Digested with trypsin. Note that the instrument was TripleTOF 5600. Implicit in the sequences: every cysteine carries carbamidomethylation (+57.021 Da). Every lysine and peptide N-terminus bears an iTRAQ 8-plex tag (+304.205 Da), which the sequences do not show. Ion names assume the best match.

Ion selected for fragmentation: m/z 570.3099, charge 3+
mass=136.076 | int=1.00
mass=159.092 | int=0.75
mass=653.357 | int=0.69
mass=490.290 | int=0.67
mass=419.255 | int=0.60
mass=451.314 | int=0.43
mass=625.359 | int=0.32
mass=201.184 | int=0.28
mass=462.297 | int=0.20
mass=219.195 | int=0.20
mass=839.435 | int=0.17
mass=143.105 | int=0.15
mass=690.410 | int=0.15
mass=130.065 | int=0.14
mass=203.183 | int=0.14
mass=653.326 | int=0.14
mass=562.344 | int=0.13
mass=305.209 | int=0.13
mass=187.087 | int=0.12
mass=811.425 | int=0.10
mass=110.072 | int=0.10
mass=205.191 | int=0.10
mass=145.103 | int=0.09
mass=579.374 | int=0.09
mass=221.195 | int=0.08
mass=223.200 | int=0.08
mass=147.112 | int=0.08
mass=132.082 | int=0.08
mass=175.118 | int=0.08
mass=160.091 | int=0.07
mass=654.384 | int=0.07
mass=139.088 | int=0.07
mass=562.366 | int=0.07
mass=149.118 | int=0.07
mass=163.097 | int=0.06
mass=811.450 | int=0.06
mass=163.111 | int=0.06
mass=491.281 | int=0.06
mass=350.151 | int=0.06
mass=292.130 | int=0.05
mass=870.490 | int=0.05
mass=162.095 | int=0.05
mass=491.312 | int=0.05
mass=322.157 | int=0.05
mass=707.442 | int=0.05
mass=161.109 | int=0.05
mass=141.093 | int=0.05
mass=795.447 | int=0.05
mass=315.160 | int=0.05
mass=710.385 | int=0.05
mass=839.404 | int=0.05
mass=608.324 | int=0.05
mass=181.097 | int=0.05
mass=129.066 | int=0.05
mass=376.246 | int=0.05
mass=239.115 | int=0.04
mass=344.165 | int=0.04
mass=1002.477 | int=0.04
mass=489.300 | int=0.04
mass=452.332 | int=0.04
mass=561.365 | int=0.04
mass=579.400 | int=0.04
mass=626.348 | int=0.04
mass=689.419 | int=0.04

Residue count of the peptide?
8 residues long.

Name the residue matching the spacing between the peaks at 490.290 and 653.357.
The residue matching the gap of 163.067 is tyrosine (Y), residue mass 163.063.

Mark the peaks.
136.076: imm(Y); 159.092: imm(W); 653.357: b3; 490.290: b2; 419.255: b1; 451.314: y1; 625.359: a3; 462.297: a2; 839.435: b4; 690.410: y3-NH3; 562.344: y2-NH3; 305.209: tag ion; 579.374: y2; 350.151: internal YW; 292.130: internal YQ; 870.490: y4; 707.442: y3; 561.365: y2-H2O; 689.419: y3-H2O

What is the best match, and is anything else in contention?
NAYWYQQK - 99%

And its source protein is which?
Ig lambda variable (A0A291NHA8), residues 50 to 57.

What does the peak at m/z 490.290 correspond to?
mz=490.290; ion=b2; description=the first 2 residues (NA), charge 1+

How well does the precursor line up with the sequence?
The calculated value is m/z 570.3137, and the resulting error is -6.7 ppm.